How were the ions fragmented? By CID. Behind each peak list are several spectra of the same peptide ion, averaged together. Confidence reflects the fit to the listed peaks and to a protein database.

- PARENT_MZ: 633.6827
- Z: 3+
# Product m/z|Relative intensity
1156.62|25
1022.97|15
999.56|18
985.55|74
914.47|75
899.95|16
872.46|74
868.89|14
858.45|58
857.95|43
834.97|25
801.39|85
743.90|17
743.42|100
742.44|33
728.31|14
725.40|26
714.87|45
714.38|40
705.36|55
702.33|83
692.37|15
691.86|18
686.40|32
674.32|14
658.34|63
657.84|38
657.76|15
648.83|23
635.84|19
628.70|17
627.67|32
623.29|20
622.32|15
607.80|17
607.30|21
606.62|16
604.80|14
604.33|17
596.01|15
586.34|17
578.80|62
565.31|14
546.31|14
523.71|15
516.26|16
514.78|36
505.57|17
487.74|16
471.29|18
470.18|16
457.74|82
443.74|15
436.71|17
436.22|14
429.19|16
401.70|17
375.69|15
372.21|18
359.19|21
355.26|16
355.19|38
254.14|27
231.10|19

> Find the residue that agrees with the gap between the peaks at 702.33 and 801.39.
A residue mass of 99.07, that of valine (V), matches the observed gap of 99.06.

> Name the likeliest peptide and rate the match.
{"ALNEHHVLLEGTLLKPN(+0.98)": "near certain"}

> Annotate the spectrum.
231.10 -> y2; 359.19 -> y3; 686.40 -> y6; 743.42 -> y7; 372.21 -> y7++; 872.46 -> y8; 985.55 -> y9; 857.95 -> y15++; 702.33 -> b6; 801.39 -> b7; 914.47 -> b8; 457.74 -> b8++; 1156.62 -> b10; 578.80 -> b10++; 607.30 -> b11++; 657.84 -> b12++; 714.38 -> b13++; 834.97 -> b15++; 725.40 -> y7-H2O; 648.83 -> b12-H2O++; 705.36 -> b13-H2O++; 627.67 -> parent-H2O+++; 355.26 -> int. LLK; 607.80 -> b11++ 13C; 714.87 -> b13++ 13C; 858.45 -> y15++ 13C

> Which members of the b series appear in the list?
b6, b7, b8, b10, b11, b12, b13 and b15.

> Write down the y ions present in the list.
y2, y3, y6, y7, y8, y9 and y15.

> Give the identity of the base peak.
m/z 743.42: y7, the last 7 residues (GTLLKPN), charge 1+.

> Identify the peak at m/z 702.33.
You are looking at b6 at m/z 702.33, which corresponds to the first 6 residues (ALNEHH), charge 1+.